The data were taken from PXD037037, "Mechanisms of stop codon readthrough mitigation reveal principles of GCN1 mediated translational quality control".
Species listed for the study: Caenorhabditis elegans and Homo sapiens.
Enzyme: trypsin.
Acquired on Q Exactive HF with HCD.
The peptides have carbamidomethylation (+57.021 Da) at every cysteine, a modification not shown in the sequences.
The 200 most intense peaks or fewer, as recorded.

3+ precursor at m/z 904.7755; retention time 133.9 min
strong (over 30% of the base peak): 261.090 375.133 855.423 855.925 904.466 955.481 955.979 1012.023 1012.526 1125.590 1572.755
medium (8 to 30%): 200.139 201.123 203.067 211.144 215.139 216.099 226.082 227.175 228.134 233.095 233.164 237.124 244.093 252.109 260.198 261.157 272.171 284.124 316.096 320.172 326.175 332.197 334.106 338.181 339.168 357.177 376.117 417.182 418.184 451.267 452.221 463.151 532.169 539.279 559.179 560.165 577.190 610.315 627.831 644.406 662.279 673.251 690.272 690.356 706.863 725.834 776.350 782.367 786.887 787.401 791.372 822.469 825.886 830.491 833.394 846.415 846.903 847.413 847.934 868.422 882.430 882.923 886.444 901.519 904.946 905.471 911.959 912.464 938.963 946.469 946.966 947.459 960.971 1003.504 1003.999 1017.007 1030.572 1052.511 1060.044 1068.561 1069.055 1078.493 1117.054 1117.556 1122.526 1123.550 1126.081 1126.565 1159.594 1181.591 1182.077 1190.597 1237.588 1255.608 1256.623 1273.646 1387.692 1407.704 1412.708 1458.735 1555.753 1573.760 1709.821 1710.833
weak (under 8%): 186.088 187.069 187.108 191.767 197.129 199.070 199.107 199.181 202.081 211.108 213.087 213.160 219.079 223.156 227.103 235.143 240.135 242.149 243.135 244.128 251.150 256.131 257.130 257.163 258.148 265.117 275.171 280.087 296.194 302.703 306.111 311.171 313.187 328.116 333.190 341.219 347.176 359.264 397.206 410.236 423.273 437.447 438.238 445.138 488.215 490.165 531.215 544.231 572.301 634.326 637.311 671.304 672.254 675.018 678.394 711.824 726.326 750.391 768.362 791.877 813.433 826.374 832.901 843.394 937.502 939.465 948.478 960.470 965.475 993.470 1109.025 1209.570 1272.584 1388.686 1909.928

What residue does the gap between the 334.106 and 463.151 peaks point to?
Difference 129.045, in line with glutamate (E) (residue mass 129.043).

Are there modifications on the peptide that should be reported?
Modifications to report: none.

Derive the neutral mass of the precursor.
The value is 2711.305 Da, the product of (m/z − 1.00728) and 3.

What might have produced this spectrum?
#1 SDMENIISIHNANNEEAWREVLK [99%]

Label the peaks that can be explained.
260.198 (y2), 359.264 (y3), 644.406 (y5), 830.491 (y6), 901.519 (y7), 451.267 (y7++), 1030.572 (y8), 1159.594 (y9), 1273.646 (y10), 1387.692 (y11), 1458.735 (y12), 1572.755 (y13), 786.887 (y13++), 1709.821 (y14), 855.423 (y14++), 911.959 (y15++), 1909.928 (y16), 955.481 (y16++), 1012.023 (y17++), 1068.561 (y18++), 1125.590 (y19++), 1255.608 (y21++), 203.067 (b2), 334.106 (b3), 463.151 (b4), 577.190 (b5), 690.272 (b6), 1555.753 (y13-NH3), 846.415 (y14-H2O++), 846.903 (y14-NH3++), 946.469 (y16-H2O++), 946.966 (y16-NH3++), 1003.504 (y17-NH3++), 1060.044 (y18-NH3++), 1117.054 (y19-NH3++), 1181.591 (y20-NH3++), 316.096 (b3-H2O), 445.138 (b4-H2O), 559.179 (b5-H2O), 560.165 (b5-NH3), 672.254 (b6-H2O), 673.251 (b6-NH3), 1122.526 (b10-H2O), 711.824 (b13-NH3++), 306.111 (a3), 662.279 (a6), 186.088 (internal NA), 199.181 (internal II-CO), 200.139 (internal NI-CO), 201.123 (internal IS), 213.160 (internal VL), 216.099 (internal EN-CO), 223.156 (internal IH-CO), 226.082 (internal EN-H2O), 227.175 (internal II), 228.134 (internal NI), 233.095 (internal ME-CO), 244.093 (internal EN), 251.150 (internal IH), 252.109 (internal HN), 261.090 (internal ME), 320.172 (internal SIH-H2O), 338.181 (internal SIH), 339.168 (internal ENI-H2O), 341.219 (internal NII), 357.177 (internal ENI), 375.133 (internal MEN), 376.117 (internal DME), 452.221 (internal SIHN), 488.215 (internal MENI), 855.925 (y14++ iso1), 912.464 (y15++ iso1), 947.459 (y16-NH3++ iso1), 955.979 (y16++ iso1), 1003.999 (y17-NH3++ iso1), 1012.526 (y17++ iso1), 1069.055 (y18++ iso1), 1117.556 (y19-NH3++ iso1), 1388.686 (y11 iso1), 1573.760 (y13 iso1), 1710.833 (y14 iso1)

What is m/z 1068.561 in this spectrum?
At m/z 1068.561: y18++, corresponding to the last 18 residues (IISIHNANNEEAWREVLK), charge 2+.

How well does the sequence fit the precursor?
Theory gives m/z 904.7731; the error is then +2.7 ppm.

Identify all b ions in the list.
b2, b3, b4, b5 and b6.